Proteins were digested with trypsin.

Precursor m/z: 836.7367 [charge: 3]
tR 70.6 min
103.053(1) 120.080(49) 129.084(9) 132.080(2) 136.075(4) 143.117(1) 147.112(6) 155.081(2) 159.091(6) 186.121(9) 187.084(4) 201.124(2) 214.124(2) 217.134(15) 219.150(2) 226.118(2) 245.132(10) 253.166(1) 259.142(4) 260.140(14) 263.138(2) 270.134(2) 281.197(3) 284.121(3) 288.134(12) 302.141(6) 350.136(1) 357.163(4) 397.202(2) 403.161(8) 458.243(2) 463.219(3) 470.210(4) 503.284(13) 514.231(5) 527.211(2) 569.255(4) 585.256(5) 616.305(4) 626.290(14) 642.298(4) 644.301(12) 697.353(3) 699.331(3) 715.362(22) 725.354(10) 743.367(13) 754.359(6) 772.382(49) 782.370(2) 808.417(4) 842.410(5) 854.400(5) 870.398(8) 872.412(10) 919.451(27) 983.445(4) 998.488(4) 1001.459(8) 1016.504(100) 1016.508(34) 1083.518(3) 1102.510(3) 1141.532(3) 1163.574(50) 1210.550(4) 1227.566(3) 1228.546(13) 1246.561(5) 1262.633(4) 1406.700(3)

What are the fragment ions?
y10 1016.504, y11 1163.574, Imm-F 120.080, y8 772.382, y9 919.451, y7 715.362, b6-H2O 626.290, a2 260.140, b12-H2O 1228.546, y5 503.284, b7 743.367, b6 644.301, b2 288.134, b8 872.412, b7-H2O 725.354, b9 1001.459, b3 403.161, y1 147.112, Imm-W 159.091, b8-H2O 854.400, int PFGPD 514.231, b12 1246.561, y12 1262.633, y10-H2O 998.488, b9-H2O 983.445, a6 616.305, int PDGAEV 569.255, y7-H2O 697.353, b10 1102.510, y14 1406.700, int GP 155.081

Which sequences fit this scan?
1. TWDAGLVEETGSVFPFGPDGAEVK, probability 99%

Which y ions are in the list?
y1, y5, y7, y8, y9, y10, y11, y12 and y14.

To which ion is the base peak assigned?
m/z 1016.504, ion y10, the last 10 residues (PFGPDGAEVK), charge 1+.

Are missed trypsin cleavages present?
It has none.

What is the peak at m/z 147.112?
What appears at m/z 147.112 is y1, namely the last residue (K), charge 1+.